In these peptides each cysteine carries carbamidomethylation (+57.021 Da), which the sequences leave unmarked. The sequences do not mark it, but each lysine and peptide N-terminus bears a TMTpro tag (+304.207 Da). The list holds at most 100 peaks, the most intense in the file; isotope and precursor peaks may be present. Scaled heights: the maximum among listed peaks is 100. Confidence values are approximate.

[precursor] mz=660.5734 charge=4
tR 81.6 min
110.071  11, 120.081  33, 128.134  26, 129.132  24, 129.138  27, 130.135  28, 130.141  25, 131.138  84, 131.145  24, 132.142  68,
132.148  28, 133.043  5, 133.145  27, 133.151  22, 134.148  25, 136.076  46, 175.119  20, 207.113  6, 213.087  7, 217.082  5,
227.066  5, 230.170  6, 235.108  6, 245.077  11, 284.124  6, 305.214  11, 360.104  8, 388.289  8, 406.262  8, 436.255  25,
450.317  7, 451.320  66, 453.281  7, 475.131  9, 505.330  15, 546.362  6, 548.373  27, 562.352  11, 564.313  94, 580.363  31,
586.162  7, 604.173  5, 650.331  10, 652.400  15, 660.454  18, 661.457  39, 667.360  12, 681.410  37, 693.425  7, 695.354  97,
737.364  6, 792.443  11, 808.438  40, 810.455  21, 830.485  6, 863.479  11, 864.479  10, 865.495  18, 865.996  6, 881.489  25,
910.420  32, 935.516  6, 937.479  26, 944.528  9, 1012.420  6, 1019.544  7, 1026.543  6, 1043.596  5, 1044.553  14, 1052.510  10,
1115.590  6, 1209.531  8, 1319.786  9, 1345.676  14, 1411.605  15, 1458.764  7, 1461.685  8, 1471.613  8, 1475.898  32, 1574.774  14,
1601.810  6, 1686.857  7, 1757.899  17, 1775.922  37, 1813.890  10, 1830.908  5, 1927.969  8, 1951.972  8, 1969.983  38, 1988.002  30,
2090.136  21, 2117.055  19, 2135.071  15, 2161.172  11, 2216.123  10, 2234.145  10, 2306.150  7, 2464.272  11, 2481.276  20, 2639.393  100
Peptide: MQMLEDEDDLAYAETEK
Estimated confidence: very strong, 99%
Modifications: only the fixed ones
Mass error: +0.2 ppm
Matched intensity: 54%
Backbone bonds with an ion: 14 of 16
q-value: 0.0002
Organism: Rattus norvegicus
Neutral mass: 2638.264 Da
Residues the ladder does not order: E7-D9
Labelled peaks:
ion	m/z
reporter ion	128.134
reporter ion	129.132
reporter ion	129.138
reporter ion	130.135
reporter ion	130.141
reporter ion	131.138
reporter ion	131.145
reporter ion	132.142
reporter ion	132.148
reporter ion	133.145
reporter ion	133.151
reporter ion	134.148
imm Y	136.076
tag ion	305.214
DED internal	360.104
b1	436.255
y1	451.320
DEDD internal	475.131
y2-H2O	562.352
b2	564.313
y2	580.363
a3	667.360
y3	681.410
b3	695.354
y4-H2O	792.443
b4	808.438
y4	810.455
y5-H2O	863.479
y5-H2O 13C	864.479
y5	881.489
b5	937.479
y6-H2O	1026.543
y6	1044.553
b6	1052.510
y7	1115.590
b9	1411.605

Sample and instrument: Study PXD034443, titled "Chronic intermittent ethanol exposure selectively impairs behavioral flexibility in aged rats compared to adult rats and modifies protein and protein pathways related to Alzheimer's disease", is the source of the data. The sample analysed here came from Rattus norvegicus. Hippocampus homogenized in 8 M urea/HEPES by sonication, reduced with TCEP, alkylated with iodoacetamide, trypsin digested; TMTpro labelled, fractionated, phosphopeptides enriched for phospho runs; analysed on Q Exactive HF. Sample details: material: hippocampus; time: aged (70 weeks old at start); tmt mix: ethanol gavage and water gavage rats; fraction: 11. Digestion was done with trypsin. The instrument used was Q Exactive HF.